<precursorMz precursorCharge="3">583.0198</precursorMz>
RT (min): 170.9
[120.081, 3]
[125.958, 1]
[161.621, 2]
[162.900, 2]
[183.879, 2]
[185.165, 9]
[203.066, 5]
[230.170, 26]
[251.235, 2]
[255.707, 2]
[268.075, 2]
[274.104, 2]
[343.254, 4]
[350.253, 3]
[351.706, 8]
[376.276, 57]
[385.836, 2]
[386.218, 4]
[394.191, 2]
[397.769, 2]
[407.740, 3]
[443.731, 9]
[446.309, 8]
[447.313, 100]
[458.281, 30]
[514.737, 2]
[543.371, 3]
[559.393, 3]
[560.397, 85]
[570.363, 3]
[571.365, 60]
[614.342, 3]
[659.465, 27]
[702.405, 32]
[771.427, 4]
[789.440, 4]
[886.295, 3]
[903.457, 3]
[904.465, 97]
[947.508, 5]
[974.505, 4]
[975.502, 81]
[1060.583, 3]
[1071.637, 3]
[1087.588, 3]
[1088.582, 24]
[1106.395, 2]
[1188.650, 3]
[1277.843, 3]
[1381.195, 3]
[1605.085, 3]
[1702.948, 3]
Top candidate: (tmt)-LDLMSDALVLAK(tmt)
Chance of being right: 99%
Intensity explained: 86%; Protein's organism: Homo sapiens; Measured neutral mass: 1746.038 Da; Order not fixed by the main ion series: none
Annotated peaks:
447.313 y(2)
904.465 b(6)
560.397 y(3)
975.502 b(7)
571.365 b(3)
376.276 y(1)
702.405 b(4)
458.281 b(2)
659.465 y(4)
230.170 whole tag
1088.582 b(8)
203.066 int(SD)
947.508 a(7)
343.254 b(1)
789.440 b(5)
771.427 b(5)-H2O
1060.583 a(8)
543.371 a(3)
274.104 int(SDA)

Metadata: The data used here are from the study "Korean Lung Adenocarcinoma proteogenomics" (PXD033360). Species: Homo sapiens. The sample: material: lung tissue; clinical group: never-smoker lung adenocarcinoma without EGFR or ALK alteration; extract: tryptic peptides, high-pH reversed-phase fraction, global proteome; fraction: 12. Proteins were cut into peptides with trypsin. MS instrument: Q Exactive | fragmentation: HCD.